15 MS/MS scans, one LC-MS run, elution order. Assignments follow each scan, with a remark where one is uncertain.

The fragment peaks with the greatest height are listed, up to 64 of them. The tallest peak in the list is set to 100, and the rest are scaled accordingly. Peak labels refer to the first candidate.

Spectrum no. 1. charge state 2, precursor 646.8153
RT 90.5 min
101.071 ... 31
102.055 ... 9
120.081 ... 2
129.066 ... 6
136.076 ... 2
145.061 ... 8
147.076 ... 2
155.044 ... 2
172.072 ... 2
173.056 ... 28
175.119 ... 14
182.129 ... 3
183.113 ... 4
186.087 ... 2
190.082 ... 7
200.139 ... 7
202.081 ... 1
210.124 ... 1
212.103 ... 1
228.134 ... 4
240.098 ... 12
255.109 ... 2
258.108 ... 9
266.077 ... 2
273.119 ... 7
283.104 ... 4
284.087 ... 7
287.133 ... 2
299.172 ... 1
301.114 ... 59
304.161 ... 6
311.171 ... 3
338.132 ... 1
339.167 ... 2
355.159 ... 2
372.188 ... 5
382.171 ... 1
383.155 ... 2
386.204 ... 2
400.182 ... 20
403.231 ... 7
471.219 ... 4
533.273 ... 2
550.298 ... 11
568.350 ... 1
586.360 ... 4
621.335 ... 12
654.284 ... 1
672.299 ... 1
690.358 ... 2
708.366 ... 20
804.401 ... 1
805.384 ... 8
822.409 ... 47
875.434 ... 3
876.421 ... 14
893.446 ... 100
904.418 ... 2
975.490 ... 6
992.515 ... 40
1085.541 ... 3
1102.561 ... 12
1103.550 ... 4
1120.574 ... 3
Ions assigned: 175.12 -> y1; 304.16 -> y2; 403.23 -> y3; 550.30 -> y4; 621.34 -> y5; 311.17 -> y5^2; 708.37 -> y6; 822.41 -> y7; 893.45 -> y8; 992.52 -> y9; 1120.57 -> y10; 173.06 -> b1; 301.11 -> b2; 400.18 -> b3; 471.22 -> b4; 672.30 -> b6; 287.13 -> y2-NH3; 386.20 -> y3-NH3; 533.27 -> y4-NH3; 690.36 -> y6-H2O; 804.40 -> y7-H2O; 805.38 -> y7-NH3; 875.43 -> y8-H2O; 876.42 -> y8-NH3; 975.49 -> y9-NH3; 1102.56 -> y10-H2O; 1103.55 -> y10-NH3; 283.10 -> b2-H2O; 284.09 -> b2-NH3; 382.17 -> b3-H2O; 383.16 -> b3-NH3; 654.28 -> b6-H2O; 145.06 -> a1; 273.12 -> a2; 372.19 -> a3; 186.09 -> int(AN); 200.14 -> int(QV-CO); 202.08 -> int(NS); 228.13 -> int(QV); 299.17 -> int(QVA); 101.07 -> immonium Q; 102.06 -> immonium E; 120.08 -> immonium F
Likeliest peptide: [Carbamyl]-EQVANSAFVER
Assignment confidence: 0.90
Matched intensity: 88%
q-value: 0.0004
Observed mass: 1291.616 Da

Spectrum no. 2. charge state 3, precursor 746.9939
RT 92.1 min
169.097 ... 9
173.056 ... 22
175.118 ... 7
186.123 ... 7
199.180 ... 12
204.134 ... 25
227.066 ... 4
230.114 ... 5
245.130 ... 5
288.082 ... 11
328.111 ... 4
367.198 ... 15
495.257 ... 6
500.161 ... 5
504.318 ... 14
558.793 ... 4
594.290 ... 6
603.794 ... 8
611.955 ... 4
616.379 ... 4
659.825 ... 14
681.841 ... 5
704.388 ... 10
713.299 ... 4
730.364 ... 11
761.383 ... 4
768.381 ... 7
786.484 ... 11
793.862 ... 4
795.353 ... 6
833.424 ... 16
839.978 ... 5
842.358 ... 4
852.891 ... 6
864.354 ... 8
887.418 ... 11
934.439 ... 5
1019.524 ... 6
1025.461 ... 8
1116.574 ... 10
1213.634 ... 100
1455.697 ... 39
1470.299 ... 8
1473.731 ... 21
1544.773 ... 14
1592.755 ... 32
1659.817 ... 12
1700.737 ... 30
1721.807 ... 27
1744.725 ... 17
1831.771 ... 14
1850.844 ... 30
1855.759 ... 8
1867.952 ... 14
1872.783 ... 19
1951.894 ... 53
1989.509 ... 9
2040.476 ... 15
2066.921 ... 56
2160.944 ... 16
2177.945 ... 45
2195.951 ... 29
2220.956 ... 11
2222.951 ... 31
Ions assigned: 204.13 -> y2; 367.20 -> y3; 495.26 -> y4; 934.44 -> y7; 659.83 -> y10^2; 1455.70 -> y11; 1592.76 -> y12; 1721.81 -> y13; 1850.84 -> y14; 1951.89 -> y15; 2066.92 -> y16; 173.06 -> b1; 288.08 -> b2; 1744.73 -> b13; 1872.78 -> b14; 186.12 -> y2-H2O; 852.89 -> y13-NH3^2; 1025.46 -> y16-NH3^2; 500.16 -> b4-H2O; 864.35 -> b13-NH3^2; 1855.76 -> b14-NH3
Likeliest peptide: [Carbamyl]-EDTEEHHLRDYFEQYGK
Assignment confidence: 0.85
Matched intensity: 42%
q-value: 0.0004
Protein match: Heterogeneous nuclear ribonucleoprotein A1 (Hnrnpa1, P04256)
Species: Rattus norvegicus
Observed mass: 2237.960 Da

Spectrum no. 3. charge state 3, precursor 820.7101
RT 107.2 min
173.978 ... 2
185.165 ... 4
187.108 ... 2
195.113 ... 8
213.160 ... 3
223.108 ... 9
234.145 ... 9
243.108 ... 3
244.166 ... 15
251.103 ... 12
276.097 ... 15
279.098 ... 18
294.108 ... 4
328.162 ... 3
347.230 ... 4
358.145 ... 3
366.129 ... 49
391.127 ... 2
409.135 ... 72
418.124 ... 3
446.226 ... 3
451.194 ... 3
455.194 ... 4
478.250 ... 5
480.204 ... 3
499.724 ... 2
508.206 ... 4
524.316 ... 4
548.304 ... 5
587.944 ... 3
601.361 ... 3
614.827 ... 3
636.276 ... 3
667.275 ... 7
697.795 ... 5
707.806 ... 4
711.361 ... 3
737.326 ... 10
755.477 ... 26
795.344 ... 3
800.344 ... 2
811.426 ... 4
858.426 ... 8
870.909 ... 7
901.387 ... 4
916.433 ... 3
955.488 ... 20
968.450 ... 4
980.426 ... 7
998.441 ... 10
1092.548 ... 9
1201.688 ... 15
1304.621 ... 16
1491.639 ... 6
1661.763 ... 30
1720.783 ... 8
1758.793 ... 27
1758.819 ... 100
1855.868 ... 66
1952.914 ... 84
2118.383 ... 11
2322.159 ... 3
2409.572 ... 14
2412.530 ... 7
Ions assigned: 234.15 -> y2; 347.23 -> y3; 548.30 -> y5; 711.36 -> y6; 858.43 -> y7; 955.49 -> y8; 478.25 -> y8^2; 1092.55 -> y9; 1304.62 -> y11; 1661.76 -> y14; 1758.82 -> y15; 1855.87 -> y16; 1952.91 -> y17; 294.11 -> b2; 409.14 -> b3; 508.21 -> b4; 870.91 -> y15-H2O^2; 968.45 -> y17-NH3^2; 276.10 -> b2-H2O; 391.13 -> b3-H2O; 195.11 -> int(PP); 223.11 -> int(YS-CO); 251.10 -> int(YS); 279.10 -> int(YD); 358.15 -> int(PME); 455.19 -> int(PPME); 667.28 -> int(PPMEPD)
Likeliest peptide: [Carbamyl]-SYDVPPPPMEPDHPFYSNISK
Assignment confidence: 0.90
Matched intensity: 66%
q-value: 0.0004
Protein match: Phosphoglycerate mutase 1 (Pgam1, P25113)
Species: Rattus norvegicus
Observed mass: 2459.108 Da

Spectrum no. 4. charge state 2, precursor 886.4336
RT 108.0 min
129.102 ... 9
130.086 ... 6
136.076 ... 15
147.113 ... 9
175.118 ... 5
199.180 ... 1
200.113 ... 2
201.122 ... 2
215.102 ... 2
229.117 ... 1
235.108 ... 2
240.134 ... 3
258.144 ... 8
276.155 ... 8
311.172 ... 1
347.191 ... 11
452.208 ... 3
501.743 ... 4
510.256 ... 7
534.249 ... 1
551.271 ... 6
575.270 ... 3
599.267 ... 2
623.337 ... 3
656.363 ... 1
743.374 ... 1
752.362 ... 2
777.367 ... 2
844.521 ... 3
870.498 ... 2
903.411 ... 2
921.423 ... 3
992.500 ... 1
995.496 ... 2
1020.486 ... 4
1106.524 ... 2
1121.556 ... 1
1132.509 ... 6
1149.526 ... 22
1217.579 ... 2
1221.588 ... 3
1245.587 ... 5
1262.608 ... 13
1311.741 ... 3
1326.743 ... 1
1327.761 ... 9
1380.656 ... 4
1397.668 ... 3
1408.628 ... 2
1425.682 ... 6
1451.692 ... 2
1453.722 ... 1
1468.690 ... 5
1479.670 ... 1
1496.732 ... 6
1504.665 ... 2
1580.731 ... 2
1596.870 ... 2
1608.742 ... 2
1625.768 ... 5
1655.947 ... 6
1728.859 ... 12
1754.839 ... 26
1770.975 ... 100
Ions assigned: 147.11 -> y1; 276.16 -> y2; 347.19 -> y3; 510.26 -> y4; 623.34 -> y5; 995.50 -> y9; 1221.59 -> y11; 200.11 -> b1; 551.27 -> b4; 777.37 -> b6; 921.42 -> b8; 1020.49 -> b9; 1149.53 -> b10; 575.27 -> b10^2; 1262.61 -> b11; 1425.68 -> b12; 1496.73 -> b13; 1625.77 -> b14; 129.10 -> y1-H2O; 130.09 -> y1-NH3; 258.14 -> y2-H2O; 1106.52 -> y10-H2O; 534.25 -> b4-NH3; 903.41 -> b8-H2O; 452.21 -> b8-H2O^2; 501.74 -> b9-H2O^2; 1132.51 -> b10-NH3; 1245.59 -> b11-NH3; 1408.63 -> b12-NH3; 1479.67 -> b13-NH3; 1608.74 -> b14-NH3; 201.12 -> int(VE-CO); 229.12 -> int(VE); 235.11 -> int(YA); 599.27 -> int(PEGSVE); 136.08 -> immonium Y
Likeliest peptide: [Carbamyl]-RFGFPEGSVELYAEK
Assignment confidence: 0.55
Observed mass: 1770.853 Da

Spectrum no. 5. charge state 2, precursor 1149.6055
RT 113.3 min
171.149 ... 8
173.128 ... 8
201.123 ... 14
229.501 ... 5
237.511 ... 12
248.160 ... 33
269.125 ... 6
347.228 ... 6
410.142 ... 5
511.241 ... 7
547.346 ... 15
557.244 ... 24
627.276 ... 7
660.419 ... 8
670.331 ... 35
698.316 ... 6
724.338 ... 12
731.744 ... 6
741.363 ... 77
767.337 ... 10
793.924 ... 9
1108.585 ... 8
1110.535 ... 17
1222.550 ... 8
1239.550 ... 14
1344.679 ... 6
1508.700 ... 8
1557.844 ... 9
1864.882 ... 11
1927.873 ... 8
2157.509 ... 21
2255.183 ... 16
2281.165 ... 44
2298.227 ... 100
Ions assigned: 248.16 -> y2; 347.23 -> y3; 547.35 -> y5; 660.42 -> y6; 1557.84 -> y15; 557.24 -> b4; 670.33 -> b5; 741.36 -> b6; 1110.54 -> b10; 1239.55 -> b11; 724.34 -> b6-NH3; 1222.55 -> b11-NH3; 1508.70 -> b14-NH3; 173.13 -> int(SI-CO); 201.12 -> int(SI); 627.28 -> int(PNSAEQ)
Likeliest peptide: [Carbamyl]-RNQDLAPNSAEQASILSLVTK
Assignment confidence: 0.35
Observed mass: 2297.196 Da

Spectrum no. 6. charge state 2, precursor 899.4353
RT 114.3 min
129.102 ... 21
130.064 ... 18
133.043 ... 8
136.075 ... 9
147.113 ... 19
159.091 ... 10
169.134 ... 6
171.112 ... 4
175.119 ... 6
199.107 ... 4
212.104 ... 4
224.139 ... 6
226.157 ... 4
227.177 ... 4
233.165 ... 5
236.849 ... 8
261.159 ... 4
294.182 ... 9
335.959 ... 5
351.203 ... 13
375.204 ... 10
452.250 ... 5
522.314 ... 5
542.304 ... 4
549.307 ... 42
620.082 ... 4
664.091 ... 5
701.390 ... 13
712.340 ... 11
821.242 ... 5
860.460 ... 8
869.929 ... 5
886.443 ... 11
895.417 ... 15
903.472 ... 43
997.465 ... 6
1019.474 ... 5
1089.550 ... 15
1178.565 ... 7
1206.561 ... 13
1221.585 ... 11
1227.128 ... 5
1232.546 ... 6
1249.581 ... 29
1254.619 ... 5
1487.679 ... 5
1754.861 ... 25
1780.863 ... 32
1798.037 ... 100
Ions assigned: 147.11 -> y1; 294.18 -> y2; 351.20 -> y3; 452.25 -> y4; 549.31 -> y5; 895.42 -> y7; 542.30 -> b4; 903.47 -> b7; 1089.55 -> b8; 1249.58 -> b9; 129.10 -> y1-H2O; 886.44 -> b7-NH3; 1232.55 -> b9-NH3; 1487.68 -> b12-NH3; 1221.59 -> a9; 375.20 -> int(QFV); 133.04 -> immonium C(cam); 159.09 -> immonium W
Likeliest peptide: [Carbamyl]-RTIQFVDWC[Carbamidomethyl]PTGFK
Assignment confidence: 0.70
Observed mass: 1796.856 Da

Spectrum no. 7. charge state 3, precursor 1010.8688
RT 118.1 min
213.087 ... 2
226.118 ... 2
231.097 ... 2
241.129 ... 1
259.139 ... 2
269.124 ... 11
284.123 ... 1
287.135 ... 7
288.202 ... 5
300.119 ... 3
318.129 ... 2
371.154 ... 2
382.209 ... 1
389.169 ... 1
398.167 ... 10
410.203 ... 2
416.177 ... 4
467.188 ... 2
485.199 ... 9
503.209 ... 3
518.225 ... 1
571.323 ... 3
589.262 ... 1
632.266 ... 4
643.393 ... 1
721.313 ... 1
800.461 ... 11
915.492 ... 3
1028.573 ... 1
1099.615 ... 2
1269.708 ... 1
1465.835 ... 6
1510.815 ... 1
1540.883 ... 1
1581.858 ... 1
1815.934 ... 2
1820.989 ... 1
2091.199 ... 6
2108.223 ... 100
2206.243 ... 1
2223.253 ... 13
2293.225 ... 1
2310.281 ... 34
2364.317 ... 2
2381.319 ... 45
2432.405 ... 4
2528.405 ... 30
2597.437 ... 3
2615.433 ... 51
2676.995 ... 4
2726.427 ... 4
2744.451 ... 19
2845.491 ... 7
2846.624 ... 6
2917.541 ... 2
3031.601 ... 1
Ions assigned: 288.20 -> y2; 571.32 -> y5; 800.46 -> y7; 915.49 -> y8; 1028.57 -> y9; 1099.62 -> y10; 1269.71 -> y12; 1465.84 -> y14; 2108.22 -> y19; 2223.25 -> y20; 2310.28 -> y21; 2381.32 -> y22; 2528.41 -> y23; 2615.43 -> y24; 2744.45 -> y25; 2845.49 -> y26; 287.14 -> b3; 416.18 -> b4; 503.21 -> b5; 721.31 -> b7; 2091.20 -> y19-NH3; 2206.24 -> y20-NH3; 2293.23 -> y21-NH3; 2364.32 -> y22-NH3; 2597.44 -> y24-H2O; 2726.43 -> y25-H2O; 269.12 -> b3-H2O; 398.17 -> b4-H2O; 485.20 -> b5-H2O; 632.27 -> b6-H2O; 259.14 -> a3; 213.09 -> int(DP); 231.10 -> int(TE); 284.12 -> int(GPE); 300.12 -> int(SDP); 318.13 -> int(TES); 371.15 -> int(ASDP); 389.17 -> int(ATES); 643.39 -> int(PILYR)
Likeliest peptide: [Carbamyl]-AATESFASDPILYRPVAVALDTKGPEIR
Assignment confidence: 0.85
Matched intensity: 92%
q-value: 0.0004
Observed mass: 3029.585 Da

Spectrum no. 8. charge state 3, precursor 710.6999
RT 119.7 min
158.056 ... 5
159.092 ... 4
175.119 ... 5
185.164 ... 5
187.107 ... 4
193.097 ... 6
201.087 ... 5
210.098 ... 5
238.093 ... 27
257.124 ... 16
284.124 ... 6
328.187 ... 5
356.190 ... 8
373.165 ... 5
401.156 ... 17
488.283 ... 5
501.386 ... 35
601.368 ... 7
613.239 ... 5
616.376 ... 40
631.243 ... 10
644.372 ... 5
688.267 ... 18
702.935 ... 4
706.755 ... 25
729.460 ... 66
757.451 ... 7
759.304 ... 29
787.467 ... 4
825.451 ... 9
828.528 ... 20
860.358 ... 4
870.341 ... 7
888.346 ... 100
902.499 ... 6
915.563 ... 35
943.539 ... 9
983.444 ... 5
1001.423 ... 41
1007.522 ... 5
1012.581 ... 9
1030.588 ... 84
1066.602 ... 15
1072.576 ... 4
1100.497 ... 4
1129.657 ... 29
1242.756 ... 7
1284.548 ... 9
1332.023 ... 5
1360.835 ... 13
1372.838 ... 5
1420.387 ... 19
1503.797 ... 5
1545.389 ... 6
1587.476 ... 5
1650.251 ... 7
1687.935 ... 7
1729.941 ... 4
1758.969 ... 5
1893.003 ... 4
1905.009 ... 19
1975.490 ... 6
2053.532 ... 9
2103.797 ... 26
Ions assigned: 616.38 -> y5; 729.46 -> y6; 828.53 -> y7; 915.56 -> y8; 1030.59 -> y9; 1129.66 -> y10; 1729.94 -> y16; 1893.00 -> y17; 238.09 -> b2; 401.16 -> b3; 631.24 -> b5; 688.27 -> b6; 759.30 -> b7; 888.35 -> b8; 1001.42 -> b9; 1100.50 -> b10; 1012.58 -> y9-H2O; 613.24 -> b5-H2O; 870.34 -> b8-H2O; 1284.55 -> b12-H2O; 210.10 -> a2; 373.17 -> a3; 187.11 -> int(SV); 201.09 -> int(AE); 328.19 -> int(LVD)
Likeliest peptide: [Carbamyl]-GHYTEGAELVDSVLDVVRK
Assignment confidence: 0.85
Matched intensity: 63%
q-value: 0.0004
Observed mass: 2129.078 Da

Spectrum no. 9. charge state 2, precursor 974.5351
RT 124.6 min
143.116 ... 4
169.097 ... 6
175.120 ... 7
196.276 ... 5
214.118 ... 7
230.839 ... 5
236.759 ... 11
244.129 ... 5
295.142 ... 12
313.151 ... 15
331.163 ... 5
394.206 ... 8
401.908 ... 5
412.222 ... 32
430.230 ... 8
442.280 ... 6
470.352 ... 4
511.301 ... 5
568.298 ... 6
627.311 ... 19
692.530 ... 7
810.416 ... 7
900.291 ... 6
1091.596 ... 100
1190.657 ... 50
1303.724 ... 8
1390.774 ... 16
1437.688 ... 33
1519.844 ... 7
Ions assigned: 175.12 -> y1; 568.30 -> y5; 810.42 -> y7; 1091.60 -> y10; 1190.66 -> y11; 1303.72 -> y12; 1390.77 -> y13; 244.13 -> b2; 331.16 -> b3; 430.23 -> b4; 313.15 -> b3-H2O; 412.22 -> b4-H2O; 627.31 -> b6-H2O; 169.10 -> int(PA)
Likeliest peptide: [Carbamyl]-ISSVQSIVPALEIANAHR
Assignment confidence: 0.85
Matched intensity: 69%
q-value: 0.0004
Observed mass: 1947.056 Da

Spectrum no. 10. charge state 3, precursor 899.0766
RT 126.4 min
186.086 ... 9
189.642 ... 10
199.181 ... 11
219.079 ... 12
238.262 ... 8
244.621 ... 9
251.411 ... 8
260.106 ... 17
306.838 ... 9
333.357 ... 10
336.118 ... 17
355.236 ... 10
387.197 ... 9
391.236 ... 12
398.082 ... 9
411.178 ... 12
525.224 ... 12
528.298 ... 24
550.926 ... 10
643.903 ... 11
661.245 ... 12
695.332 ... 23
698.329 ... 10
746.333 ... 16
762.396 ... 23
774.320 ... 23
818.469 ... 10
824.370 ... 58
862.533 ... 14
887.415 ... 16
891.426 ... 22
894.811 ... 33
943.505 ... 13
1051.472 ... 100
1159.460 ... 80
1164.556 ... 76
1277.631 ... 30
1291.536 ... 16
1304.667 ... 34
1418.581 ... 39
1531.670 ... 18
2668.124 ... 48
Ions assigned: 391.24 -> y3; 528.30 -> y4; 762.40 -> y6; 891.43 -> y7; 1051.47 -> y8; 1164.56 -> y9; 1277.63 -> y10; 411.18 -> b3; 525.22 -> b4; 695.33 -> b6; 824.37 -> b7; 1418.58 -> b12; 1531.67 -> b13; 260.11 -> int(MQ); 336.12 -> int(YGD); 355.24 -> int(QLI)
Likeliest peptide: [Carbamyl]-MVHNGIEYGDMQLIC[Carbamidomethyl]EAYHLMK
Assignment confidence: 0.85
Matched intensity: 52%
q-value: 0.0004
Observed mass: 2694.208 Da

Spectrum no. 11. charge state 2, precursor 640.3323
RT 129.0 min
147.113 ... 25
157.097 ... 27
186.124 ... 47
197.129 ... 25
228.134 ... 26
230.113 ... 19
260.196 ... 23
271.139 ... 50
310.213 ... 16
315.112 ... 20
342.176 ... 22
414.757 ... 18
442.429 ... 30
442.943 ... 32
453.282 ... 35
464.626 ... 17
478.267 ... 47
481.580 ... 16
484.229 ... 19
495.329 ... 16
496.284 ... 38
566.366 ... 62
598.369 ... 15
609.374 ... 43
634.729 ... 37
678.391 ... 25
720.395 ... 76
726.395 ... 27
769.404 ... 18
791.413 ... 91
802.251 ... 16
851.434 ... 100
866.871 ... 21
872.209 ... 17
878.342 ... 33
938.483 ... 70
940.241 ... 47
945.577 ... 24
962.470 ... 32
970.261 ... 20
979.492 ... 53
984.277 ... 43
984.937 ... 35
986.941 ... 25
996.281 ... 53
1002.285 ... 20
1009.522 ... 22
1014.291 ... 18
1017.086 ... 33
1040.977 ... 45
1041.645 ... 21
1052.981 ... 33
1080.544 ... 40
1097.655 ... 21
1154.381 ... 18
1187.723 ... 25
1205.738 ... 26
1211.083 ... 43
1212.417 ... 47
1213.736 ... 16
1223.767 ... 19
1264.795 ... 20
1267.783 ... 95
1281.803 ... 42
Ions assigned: 791.41 -> y7; 938.48 -> y8; 1009.52 -> y9; 157.10 -> b1; 271.14 -> b2; 342.18 -> b3
Likeliest peptide: [Carbamyl]-LNAFGNAFLNR
Assignment confidence: 0.40
Observed mass: 1278.650 Da

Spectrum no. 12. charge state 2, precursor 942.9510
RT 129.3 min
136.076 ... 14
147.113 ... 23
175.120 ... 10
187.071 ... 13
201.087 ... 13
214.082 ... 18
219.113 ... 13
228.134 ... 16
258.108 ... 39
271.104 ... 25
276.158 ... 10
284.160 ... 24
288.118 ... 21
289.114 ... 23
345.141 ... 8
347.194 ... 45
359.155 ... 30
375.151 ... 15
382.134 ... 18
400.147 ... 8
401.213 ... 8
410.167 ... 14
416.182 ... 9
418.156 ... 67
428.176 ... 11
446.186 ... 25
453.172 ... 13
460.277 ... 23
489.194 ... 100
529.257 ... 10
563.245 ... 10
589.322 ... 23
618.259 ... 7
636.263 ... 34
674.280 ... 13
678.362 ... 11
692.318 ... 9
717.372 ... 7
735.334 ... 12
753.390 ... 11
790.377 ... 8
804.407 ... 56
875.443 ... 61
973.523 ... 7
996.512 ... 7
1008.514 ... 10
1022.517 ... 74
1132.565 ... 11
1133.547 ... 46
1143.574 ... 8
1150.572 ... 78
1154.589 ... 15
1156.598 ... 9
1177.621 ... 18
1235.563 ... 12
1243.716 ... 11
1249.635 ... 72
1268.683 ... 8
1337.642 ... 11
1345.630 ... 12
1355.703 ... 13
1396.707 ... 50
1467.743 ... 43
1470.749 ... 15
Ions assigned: 147.11 -> y1; 276.16 -> y2; 347.19 -> y3; 460.28 -> y4; 589.32 -> y5; 717.37 -> y6; 804.41 -> y7; 875.44 -> y8; 1022.52 -> y9; 1150.57 -> y10; 1249.64 -> y11; 1396.71 -> y12; 1467.74 -> y13; 289.11 -> b3; 418.16 -> b4; 489.19 -> b5; 636.26 -> b6; 735.33 -> b7; 1132.57 -> y10-H2O; 1133.55 -> y10-NH3; 790.38 -> y14-NH3^2; 214.08 -> b2-H2O; 271.10 -> b3-H2O; 400.15 -> b4-H2O; 618.26 -> b6-H2O; 187.07 -> int(GE); 201.09 -> int(EA); 219.11 -> int(AF); 228.13 -> int(VQ); 258.11 -> int(QE); 288.12 -> int(TGE); 345.14 -> int(SQE); 359.16 -> int(TGEA)
Likeliest peptide: [Carbamyl]-STGEAFVQFASQEIAEK
Assignment confidence: 0.85
Matched intensity: 74%
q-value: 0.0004
Observed mass: 1883.887 Da

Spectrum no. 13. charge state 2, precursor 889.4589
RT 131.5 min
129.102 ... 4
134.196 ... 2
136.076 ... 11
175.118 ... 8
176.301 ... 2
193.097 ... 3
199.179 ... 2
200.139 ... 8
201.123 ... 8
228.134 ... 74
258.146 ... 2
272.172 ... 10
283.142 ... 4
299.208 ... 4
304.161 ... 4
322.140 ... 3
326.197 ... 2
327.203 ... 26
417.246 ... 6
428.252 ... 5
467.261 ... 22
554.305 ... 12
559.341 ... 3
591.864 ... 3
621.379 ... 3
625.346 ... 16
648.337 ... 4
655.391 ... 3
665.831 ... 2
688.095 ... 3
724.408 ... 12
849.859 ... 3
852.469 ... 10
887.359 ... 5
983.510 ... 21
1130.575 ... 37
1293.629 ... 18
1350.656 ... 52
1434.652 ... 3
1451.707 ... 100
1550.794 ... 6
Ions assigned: 175.12 -> y1; 304.16 -> y2; 417.25 -> y3; 554.31 -> y4; 625.35 -> y5; 724.41 -> y6; 852.47 -> y7; 983.51 -> y8; 1130.58 -> y9; 1293.63 -> y10; 1350.66 -> y11; 1451.71 -> y12; 1550.79 -> y13; 228.13 -> b2; 327.20 -> b3; 428.25 -> b4; 648.34 -> b6; 467.26 -> b5-H2O; 200.14 -> a2; 299.21 -> a3; 201.12 -> int(VT); 258.15 -> int(VTG); 322.14 -> int(TGY); 136.08 -> immonium Y
Likeliest peptide: [Carbamyl]-ALVTGYFMQVAHLER
Assignment confidence: 0.85
Matched intensity: 89%
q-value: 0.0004
Protein match: RNA helicase (Dhx15, D3ZD97)
Species: Rattus norvegicus
Observed mass: 1776.903 Da

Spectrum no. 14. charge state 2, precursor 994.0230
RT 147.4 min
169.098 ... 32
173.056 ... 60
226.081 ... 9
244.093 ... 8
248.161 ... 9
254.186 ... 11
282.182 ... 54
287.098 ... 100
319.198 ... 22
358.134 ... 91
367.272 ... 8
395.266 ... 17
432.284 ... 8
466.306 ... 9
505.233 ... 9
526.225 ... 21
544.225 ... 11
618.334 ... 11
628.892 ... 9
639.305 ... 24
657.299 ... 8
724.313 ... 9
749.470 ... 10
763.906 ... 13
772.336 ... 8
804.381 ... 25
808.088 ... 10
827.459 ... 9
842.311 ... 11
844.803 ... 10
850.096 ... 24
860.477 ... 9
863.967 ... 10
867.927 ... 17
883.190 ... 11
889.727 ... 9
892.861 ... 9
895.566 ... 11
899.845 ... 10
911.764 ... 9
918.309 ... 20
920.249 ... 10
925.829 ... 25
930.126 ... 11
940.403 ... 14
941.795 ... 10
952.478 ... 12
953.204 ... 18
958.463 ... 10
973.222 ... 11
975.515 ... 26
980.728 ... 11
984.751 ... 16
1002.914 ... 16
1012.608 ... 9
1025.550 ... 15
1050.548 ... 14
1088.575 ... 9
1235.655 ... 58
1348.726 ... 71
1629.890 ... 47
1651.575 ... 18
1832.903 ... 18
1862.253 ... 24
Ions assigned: 248.16 -> y2; 319.20 -> y3; 432.28 -> y4; 618.33 -> y6; 860.48 -> y8; 975.52 -> y9; 1088.58 -> y10; 1235.66 -> y11; 1348.73 -> y12; 1629.89 -> y15; 173.06 -> b1; 287.10 -> b2; 358.13 -> b3; 526.23 -> b5; 639.31 -> b6; 958.46 -> y9-NH3; 169.10 -> int(AP); 282.18 -> int(PAI); 395.27 -> int(PAII)
Likeliest peptide: [Carbamyl]-ENAPAIIFIDEIDAIATK
Assignment confidence: 0.90
Matched intensity: 54%
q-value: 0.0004
Protein match: 26S proteasome regulatory subunit 6B (Psmc4, Q63570)
Species: Rattus norvegicus
Observed mass: 1986.031 Da

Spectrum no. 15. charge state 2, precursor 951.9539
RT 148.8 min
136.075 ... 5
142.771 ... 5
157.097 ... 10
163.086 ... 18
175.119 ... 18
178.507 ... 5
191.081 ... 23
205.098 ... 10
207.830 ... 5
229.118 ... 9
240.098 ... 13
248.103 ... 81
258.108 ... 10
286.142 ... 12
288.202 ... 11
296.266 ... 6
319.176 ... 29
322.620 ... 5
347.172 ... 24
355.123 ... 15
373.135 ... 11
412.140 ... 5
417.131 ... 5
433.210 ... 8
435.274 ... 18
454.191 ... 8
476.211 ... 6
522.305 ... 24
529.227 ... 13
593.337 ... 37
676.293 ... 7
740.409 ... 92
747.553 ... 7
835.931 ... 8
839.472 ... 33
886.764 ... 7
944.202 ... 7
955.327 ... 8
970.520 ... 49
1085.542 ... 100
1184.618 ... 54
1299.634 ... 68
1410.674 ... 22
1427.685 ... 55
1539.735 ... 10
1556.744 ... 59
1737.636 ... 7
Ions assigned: 175.12 -> y1; 288.20 -> y2; 435.27 -> y3; 522.31 -> y4; 593.34 -> y5; 740.41 -> y6; 839.47 -> y7; 970.52 -> y8; 1085.54 -> y9; 1184.62 -> y10; 1299.63 -> y11; 1427.69 -> y12; 1556.74 -> y13; 191.08 -> b1; 248.10 -> b2; 347.17 -> b3; 476.21 -> b4; 1410.67 -> y12-NH3; 1539.74 -> y13-NH3; 163.09 -> a1; 319.18 -> a3; 157.10 -> int(GV); 229.12 -> int(VE); 240.10 -> int(EQ-H2O); 258.11 -> int(EQ); 286.14 -> int(GVE); 355.12 -> int(EQD-H2O); 373.14 -> int(EQD)
Likeliest peptide: [Carbamyl]-FGVEQDVDMVFASFIR
Assignment confidence: 0.85
Matched intensity: 87%
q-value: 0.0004
Observed mass: 1901.893 Da

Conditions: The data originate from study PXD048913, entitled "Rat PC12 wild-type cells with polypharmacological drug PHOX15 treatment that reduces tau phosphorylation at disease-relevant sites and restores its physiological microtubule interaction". The analysed material came from Rattus norvegicus. NGF-differentiated PC12 cells were lysed in 8 M urea, reduced, alkylated and digested with trypsin/Lys-C; phosphopeptides were enriched with TiO2. Nano-LC on a PepMap C18 column, 180 min gradient, Q Exactive, label-free quantification. Cleavage enzyme: trypsin. What were the spectra measured on? Q Exactive.